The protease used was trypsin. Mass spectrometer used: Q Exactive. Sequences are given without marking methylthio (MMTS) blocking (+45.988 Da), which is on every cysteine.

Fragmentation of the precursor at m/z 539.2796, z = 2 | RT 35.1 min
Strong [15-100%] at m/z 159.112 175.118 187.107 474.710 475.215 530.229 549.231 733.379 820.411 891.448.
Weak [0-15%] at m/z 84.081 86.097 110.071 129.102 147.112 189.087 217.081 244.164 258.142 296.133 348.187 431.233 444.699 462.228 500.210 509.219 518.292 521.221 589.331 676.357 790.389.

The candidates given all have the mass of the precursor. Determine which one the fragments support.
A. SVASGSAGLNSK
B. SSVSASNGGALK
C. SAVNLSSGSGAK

Answer A: SVASGSAGLNSK. Matched b and y ions: 10 for A, 1 for B and 3 for C.

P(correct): 99%
Ions assigned: K-17 immonium = 84.081, L/I immonium = 86.097, y1-18 = 129.102, y1 = 147.112, a2 = 159.112, b2 = 187.107, b3 = 258.142, y3 = 348.187, y5 = 518.292, y6 = 589.331, y7 = 676.357, y8 = 733.379, y9 = 820.411, y10 = 891.448